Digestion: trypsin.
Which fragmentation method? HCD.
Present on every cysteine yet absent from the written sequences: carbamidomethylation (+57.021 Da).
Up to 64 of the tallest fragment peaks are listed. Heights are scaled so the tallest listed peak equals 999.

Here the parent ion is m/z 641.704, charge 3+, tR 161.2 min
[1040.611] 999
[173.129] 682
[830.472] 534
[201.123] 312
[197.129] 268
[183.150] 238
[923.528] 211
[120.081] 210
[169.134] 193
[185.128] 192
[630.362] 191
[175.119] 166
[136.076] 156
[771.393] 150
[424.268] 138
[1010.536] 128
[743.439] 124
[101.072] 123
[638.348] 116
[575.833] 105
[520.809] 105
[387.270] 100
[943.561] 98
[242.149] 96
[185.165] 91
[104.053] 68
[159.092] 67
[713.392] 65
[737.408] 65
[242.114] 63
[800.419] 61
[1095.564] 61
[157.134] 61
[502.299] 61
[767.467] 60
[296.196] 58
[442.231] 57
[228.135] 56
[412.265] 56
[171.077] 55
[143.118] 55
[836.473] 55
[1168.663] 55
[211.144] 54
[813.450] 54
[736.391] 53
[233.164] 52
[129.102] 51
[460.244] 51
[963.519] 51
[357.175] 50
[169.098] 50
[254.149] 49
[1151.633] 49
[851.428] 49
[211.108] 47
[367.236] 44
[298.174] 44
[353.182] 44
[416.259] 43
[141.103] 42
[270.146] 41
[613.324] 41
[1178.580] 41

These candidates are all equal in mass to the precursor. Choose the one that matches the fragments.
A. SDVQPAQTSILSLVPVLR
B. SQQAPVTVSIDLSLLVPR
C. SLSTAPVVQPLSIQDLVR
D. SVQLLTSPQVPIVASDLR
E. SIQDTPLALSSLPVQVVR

Option C: SLSTAPVVQPLSIQDLVR.

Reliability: very high
Assignments:
101.072 immonium Q
141.103 internal-AP-CO
169.098 internal-AP
169.134 internal-PV-CO
173.129 a2
175.119 y1
183.150 internal-PL-CO
197.129 internal-PV
201.123 b2
211.144 internal-PL
228.135 internal-VQ
242.149 internal-IQ
270.146 b3-H2O
296.196 internal-PVV
298.174 internal-PLS
357.175 internal-IQD
367.236 internal-APVV
387.270 y3
442.231 b5-H2O
460.244 b5
502.299 y4
520.809 y9(2+)
575.833 y10-H2O(2+)
613.324 y5-NH3
630.362 y5
638.348 b7-H2O
737.408 b8-H2O
743.439 y6
813.450 y7-NH3
830.472 y7
943.561 y8
963.519 b10-NH3
1040.611 y9
1151.633 y10-NH3
1168.663 y10